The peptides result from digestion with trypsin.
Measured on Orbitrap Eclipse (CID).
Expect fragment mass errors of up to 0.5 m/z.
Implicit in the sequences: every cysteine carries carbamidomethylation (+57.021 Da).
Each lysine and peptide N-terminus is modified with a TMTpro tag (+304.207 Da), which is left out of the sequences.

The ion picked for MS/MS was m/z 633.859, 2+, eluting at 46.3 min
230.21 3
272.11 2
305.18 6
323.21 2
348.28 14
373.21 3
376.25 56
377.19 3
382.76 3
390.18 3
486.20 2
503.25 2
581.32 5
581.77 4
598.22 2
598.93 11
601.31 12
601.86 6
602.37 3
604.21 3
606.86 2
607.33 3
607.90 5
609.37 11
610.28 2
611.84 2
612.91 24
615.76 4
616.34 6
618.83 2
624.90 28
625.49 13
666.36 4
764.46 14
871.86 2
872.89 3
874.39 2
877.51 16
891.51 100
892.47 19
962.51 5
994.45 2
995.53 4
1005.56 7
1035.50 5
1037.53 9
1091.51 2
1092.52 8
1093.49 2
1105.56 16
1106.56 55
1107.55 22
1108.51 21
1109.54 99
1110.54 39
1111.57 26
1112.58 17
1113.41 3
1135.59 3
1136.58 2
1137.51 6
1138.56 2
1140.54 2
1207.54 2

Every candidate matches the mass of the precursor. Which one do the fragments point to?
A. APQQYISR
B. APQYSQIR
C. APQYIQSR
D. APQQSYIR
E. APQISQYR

Answer C: APQYIQSR. Count of matched b and y ions: 7 for A, 7 for B, 10 for C, 5 for D and 5 for E.

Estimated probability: 99%
Fragment matches: 348.28 (a1+) | 373.21 (y3-NH3+) | 376.25 (b1+) | 377.19 (b1+ isotope) | 390.18 (y3+) | 486.20 (y4-NH3+) | 503.25 (y4+) | 601.31 (b3+) | 624.90 (precursor-H2O++) | 666.36 (y5+) | 764.46 (b4+) | 874.39 (y7-NH3+) | 877.51 (b5+) | 891.51 (y7+) | 892.47 (y7+ isotope) | 1005.56 (b6+) | 1092.52 (b7+) | 1093.49 (b7+ isotope)